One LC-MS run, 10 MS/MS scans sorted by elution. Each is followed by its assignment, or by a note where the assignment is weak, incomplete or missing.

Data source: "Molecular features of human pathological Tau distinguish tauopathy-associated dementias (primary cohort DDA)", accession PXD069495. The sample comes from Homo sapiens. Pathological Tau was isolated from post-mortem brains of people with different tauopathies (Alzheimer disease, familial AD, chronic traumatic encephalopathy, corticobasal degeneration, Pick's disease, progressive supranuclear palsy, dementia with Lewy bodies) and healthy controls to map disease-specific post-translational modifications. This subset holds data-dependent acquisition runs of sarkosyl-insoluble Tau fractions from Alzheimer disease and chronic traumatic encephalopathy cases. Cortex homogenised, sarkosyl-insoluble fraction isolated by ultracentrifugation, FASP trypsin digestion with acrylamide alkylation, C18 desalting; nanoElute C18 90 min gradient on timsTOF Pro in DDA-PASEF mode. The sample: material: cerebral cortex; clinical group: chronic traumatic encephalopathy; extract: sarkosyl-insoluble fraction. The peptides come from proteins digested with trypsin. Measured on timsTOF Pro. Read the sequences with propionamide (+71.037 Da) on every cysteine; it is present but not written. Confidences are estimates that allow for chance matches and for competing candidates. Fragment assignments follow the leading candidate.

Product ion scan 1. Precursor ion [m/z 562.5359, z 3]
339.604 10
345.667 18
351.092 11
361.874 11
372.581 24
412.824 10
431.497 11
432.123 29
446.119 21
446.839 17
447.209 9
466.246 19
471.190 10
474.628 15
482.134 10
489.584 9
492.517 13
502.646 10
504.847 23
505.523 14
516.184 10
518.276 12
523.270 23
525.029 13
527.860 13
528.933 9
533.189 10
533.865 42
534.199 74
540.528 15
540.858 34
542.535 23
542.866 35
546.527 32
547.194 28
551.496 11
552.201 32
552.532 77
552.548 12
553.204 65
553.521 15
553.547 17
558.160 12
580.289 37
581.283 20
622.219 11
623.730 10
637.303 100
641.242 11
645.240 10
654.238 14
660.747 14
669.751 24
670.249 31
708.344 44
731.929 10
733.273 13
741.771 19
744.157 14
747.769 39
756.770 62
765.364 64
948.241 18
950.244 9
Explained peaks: no ion series assigned
Proposed peptides: unknown

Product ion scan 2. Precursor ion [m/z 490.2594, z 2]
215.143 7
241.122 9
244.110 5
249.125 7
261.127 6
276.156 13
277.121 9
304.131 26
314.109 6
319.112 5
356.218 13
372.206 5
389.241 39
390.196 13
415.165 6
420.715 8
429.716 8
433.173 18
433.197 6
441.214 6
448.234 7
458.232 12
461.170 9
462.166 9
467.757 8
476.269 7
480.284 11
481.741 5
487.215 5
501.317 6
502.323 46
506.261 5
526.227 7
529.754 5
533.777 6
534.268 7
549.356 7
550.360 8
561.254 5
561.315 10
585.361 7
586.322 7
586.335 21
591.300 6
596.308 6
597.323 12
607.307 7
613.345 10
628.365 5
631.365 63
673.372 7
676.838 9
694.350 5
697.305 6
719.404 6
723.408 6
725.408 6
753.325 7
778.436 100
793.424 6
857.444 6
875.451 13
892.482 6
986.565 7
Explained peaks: 276.156 [y2], 389.241 [y3], 502.323 [y4], 631.365 [y5], 778.436 [y6], 892.482 [y7], 875.451 [y7-17], 461.170 [b4-17], 481.741 [p-17(2+)], 249.125 [internal FE-28], 277.121 [internal FE], 356.218 [internal ELL]
Proposed peptides:
1) SNFELLEK (very strong)

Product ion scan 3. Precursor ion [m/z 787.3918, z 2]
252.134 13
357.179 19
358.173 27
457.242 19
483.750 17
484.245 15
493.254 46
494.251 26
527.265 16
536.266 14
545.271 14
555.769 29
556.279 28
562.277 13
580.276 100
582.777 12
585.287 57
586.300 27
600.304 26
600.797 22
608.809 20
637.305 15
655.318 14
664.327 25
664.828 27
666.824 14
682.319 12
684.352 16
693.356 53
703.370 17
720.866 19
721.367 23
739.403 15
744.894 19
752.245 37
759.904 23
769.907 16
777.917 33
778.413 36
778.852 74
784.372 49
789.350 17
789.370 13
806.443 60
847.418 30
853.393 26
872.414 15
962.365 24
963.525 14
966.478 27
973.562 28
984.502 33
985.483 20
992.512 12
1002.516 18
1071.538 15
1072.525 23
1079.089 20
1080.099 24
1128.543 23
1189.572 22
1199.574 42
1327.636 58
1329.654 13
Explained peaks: no ion series assigned
Proposed peptides: unassigned

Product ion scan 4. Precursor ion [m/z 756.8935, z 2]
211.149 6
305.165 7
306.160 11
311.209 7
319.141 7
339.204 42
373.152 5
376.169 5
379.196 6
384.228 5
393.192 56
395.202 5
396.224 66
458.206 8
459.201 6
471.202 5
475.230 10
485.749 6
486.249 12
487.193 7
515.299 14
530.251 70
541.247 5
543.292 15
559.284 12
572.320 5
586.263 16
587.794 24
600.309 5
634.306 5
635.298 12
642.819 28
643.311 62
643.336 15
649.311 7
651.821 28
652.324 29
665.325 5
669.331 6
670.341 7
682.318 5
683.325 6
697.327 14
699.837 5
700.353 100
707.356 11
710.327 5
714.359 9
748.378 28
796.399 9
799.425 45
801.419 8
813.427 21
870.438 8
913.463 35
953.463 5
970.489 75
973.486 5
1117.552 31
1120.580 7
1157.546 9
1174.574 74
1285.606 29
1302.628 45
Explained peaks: 395.202 [y3], 643.311 [y5], 714.359 [y6], 813.427 [y7], 700.353 [b7], 799.425 [b8], 697.327 [y6-17], 796.399 [y7-17], 748.378 [p-17(2+)]
Proposed peptides:
1) LSVAAEEVATFYGR (very weak)

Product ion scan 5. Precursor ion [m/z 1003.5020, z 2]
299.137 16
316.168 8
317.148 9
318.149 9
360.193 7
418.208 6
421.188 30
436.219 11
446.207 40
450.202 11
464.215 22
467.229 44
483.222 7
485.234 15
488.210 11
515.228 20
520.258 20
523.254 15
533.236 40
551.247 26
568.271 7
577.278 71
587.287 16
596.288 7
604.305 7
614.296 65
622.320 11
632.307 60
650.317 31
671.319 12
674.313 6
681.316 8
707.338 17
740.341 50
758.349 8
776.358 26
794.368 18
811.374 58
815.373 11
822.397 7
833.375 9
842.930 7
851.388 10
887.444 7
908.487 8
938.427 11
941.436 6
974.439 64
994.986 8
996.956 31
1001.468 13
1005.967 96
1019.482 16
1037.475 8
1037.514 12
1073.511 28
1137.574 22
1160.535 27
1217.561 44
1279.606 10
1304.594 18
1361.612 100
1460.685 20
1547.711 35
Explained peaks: no ion series assigned
Proposed peptides: no confident match

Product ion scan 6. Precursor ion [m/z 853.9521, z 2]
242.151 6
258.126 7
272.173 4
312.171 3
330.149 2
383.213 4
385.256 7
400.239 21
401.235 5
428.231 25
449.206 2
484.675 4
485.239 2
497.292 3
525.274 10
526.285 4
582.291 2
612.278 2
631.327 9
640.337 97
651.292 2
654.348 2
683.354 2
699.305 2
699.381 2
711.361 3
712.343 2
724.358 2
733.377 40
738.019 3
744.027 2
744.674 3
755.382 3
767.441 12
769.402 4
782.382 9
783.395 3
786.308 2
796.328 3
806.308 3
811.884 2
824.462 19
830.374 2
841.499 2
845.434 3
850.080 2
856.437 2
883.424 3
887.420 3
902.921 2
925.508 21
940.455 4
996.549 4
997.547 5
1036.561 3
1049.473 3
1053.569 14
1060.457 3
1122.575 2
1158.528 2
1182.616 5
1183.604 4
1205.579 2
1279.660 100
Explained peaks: no ion series assigned
Proposed peptides: no reliable match

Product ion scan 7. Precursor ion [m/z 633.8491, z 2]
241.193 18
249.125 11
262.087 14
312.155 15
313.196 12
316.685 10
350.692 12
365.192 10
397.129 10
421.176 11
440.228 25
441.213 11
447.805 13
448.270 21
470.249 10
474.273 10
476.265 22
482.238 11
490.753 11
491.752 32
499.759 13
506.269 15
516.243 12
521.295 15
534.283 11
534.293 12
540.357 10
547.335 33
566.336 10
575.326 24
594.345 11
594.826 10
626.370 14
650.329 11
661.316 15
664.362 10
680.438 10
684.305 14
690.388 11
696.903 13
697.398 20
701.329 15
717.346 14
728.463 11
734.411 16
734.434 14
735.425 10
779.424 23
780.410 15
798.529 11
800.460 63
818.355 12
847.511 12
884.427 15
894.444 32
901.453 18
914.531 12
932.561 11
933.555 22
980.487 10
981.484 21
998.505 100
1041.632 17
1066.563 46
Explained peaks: no ion series assigned
Proposed peptides: no confident match

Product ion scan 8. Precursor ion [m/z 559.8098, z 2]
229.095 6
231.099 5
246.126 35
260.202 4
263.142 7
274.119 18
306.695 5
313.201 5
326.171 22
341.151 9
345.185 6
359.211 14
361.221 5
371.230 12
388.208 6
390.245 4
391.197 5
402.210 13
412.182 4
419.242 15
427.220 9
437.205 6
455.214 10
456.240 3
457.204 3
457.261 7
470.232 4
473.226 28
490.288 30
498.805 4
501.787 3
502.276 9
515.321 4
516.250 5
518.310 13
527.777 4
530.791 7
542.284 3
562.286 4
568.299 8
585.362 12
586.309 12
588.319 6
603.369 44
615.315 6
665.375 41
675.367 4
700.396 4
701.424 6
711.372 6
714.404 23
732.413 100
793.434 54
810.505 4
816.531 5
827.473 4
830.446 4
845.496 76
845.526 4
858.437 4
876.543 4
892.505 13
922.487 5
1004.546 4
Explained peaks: no ion series assigned
Proposed peptides: unknown

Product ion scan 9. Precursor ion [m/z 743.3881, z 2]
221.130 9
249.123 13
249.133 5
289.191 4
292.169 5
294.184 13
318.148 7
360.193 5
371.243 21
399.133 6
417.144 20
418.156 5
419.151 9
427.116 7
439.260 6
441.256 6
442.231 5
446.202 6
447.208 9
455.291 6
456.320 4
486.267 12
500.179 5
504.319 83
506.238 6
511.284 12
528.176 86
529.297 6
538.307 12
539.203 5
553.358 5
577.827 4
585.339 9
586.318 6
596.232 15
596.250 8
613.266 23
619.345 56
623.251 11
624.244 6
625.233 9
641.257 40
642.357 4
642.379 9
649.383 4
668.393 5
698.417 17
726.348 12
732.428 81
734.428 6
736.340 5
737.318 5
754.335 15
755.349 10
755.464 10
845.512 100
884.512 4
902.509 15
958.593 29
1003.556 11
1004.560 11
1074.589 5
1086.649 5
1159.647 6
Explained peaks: no ion series assigned
Proposed peptides: unassigned
A peptide near this m/z would explain some peaks: ATTAALLLEAQAATGFLVDPVR (3+), giving 371.243 [y3], 486.267 [y4], 529.297 [b6], 585.339 [y5], 642.379 [b7], 698.417 [y6], 755.464 [b8], 884.512 [b9], 902.509 [y8], 1003.556 [y9], 1074.589 [y10]

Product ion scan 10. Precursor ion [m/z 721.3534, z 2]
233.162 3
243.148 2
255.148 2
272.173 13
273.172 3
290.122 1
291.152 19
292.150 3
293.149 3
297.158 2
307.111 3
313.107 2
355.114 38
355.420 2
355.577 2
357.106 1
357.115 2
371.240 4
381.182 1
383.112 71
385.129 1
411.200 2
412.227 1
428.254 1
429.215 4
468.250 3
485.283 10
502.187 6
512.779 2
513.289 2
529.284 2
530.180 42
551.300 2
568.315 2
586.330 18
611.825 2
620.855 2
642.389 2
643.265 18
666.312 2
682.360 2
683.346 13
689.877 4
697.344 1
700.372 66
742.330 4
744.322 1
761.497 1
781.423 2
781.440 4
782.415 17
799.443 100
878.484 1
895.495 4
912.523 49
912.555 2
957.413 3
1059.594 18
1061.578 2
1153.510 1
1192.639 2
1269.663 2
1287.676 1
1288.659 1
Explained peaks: no ion series assigned
Proposed peptides: unidentified